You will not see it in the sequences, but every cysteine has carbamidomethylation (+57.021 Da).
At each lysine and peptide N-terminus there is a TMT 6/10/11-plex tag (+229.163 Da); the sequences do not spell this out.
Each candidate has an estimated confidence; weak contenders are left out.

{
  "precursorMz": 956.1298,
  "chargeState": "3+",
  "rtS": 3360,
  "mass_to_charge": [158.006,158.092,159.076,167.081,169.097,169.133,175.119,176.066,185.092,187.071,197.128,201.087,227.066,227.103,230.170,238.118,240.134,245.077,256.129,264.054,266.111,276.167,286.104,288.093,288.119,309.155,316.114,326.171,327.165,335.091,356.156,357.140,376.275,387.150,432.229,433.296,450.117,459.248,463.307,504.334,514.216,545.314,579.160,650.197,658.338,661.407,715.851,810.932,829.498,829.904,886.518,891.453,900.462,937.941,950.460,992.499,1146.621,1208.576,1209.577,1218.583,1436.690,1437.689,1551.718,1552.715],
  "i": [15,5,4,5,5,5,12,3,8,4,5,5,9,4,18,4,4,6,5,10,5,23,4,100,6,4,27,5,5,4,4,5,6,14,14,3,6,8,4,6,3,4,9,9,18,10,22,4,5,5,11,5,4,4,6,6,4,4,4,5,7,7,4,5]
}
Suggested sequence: SDISERPSVDDVESETGSTGALETR
Reliability: fairly confident, 90%
Not ruled out: none close
Modifications: only the fixed ones; Theoretical neutral mass: 2865.3679 Da; Error: -0.1 ppm; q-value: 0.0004; Neutral mass: 2865.368 Da; Residues the ladder does not order: S1-D2, S4-R6, P7-D10, V12-E13, S14-E15, G17-E23
Labelled peaks: [(158.092, "y1-17"), (175.119, "y1"), (230.170, "intact tag"), (276.167, "y2"), (288.119, "internal-ETG"), (432.229, "b2"), (459.248, "b6^2"), (514.216, "internal-PSVDD"), (545.314, "b3"), (658.338, "b10^2"), (715.851, "b11^2"), (829.904, "b13^2"), (891.453, "y9"), (900.462, "b6-17"), (937.941, "b15^2"), (950.460, "precursor-17^3"), (992.499, "y10"), (1208.576, "y12"), (1209.577, "y23-17^2"), (1436.690, "y14"), (1437.689, "y14 M+1"), (1551.718, "y15"), (1552.715, "y15 M+1")]

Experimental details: The origin of the sample is Mus musculus. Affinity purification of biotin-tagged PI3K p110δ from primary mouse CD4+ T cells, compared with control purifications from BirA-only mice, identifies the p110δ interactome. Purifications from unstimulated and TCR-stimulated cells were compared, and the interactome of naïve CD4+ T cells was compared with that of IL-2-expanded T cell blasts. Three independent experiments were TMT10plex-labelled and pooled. Sample details: material: CD4+ T cell blasts; extract: streptavidin affinity purification; mixed: p110δ-AviTag vs control pull-down, unstimulated vs TCR-stimulated. Proteins were proteolysed with trypsin. Peptides were fragmented with HCD and the spectra were recorded on Q Exactive Plus.